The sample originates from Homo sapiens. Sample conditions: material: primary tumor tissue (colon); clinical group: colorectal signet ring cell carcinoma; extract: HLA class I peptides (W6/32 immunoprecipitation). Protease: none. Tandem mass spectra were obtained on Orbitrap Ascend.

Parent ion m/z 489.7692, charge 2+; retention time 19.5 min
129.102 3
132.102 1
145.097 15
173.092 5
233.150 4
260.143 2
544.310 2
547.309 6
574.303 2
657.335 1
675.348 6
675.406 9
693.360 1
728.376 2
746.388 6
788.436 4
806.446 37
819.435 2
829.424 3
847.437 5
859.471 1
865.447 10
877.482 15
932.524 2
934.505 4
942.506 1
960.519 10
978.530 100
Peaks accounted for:
132.102 y1
233.150 y2
547.309 y5
675.406 y6
806.446 y7
877.482 y8
173.092 b2
746.388 b7
847.437 b8
788.436 y7-H2O
859.471 y8-H2O
728.376 b7-H2O
829.424 b8-H2O
145.097 a2
819.435 a8
978.530 precursor
260.143 internal MK
Leading candidate: TAMKKGETL
Posterior probability: 99%
Alternative assignments: n/a
Mods: none | Elemental formula: C41H75N11O14S | Share of listed intensity explained: 84% | Bonds covered: 6 of 8 | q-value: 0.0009 | Taxon: Homo sapiens | Measured neutral mass: 977.524 Da | Stretches of unproven order: K5-E7